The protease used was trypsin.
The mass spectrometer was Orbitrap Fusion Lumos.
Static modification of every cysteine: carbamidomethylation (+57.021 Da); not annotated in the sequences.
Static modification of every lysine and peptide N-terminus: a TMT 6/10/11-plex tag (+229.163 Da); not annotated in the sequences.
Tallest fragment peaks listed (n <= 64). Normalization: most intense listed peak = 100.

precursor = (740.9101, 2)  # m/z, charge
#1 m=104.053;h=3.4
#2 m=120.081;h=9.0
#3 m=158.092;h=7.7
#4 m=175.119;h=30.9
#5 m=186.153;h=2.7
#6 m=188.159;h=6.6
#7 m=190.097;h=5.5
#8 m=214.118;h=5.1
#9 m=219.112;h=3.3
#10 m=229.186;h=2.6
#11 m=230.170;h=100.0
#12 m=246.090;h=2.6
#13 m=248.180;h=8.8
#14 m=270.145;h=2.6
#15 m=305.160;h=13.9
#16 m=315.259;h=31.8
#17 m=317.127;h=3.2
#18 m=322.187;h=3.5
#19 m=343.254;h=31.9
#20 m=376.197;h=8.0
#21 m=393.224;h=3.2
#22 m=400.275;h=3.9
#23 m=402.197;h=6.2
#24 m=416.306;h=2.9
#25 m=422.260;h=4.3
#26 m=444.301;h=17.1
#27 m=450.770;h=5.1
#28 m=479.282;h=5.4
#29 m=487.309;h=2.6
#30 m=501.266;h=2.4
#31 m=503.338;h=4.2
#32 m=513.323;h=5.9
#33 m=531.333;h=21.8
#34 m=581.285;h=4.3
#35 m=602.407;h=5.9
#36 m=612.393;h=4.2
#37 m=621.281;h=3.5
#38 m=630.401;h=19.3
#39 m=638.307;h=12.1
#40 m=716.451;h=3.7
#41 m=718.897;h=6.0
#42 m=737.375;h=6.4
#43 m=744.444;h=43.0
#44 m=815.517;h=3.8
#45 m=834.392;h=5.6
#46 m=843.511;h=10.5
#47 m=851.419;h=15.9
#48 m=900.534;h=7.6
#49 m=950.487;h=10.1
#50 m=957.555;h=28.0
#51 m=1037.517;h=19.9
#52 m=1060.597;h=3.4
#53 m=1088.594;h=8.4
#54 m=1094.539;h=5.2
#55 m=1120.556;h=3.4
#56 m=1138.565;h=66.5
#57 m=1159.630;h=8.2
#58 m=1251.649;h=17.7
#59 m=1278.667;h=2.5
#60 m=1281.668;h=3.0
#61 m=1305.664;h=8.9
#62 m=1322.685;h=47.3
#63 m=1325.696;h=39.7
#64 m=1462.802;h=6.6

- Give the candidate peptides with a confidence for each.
    VTSVNIGGMAFR (0.99)

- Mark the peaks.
  immonium M (104.053); immonium F (120.081); y1-NH3 (158.092); y1 (175.119); intact tag (230.170); int GGM (246.090); y2-NH3 (305.160); int GGMA (317.127); y2 (322.187); y7++ (376.197); y3 (393.224); int TSVN (402.197); y5 (581.285); y6-NH3 (621.281); y6 (638.307); a6 (815.517); b6 (843.511); b7 (900.534); b8 (957.555); a9 (1060.597); b9 (1088.594); b10 (1159.630)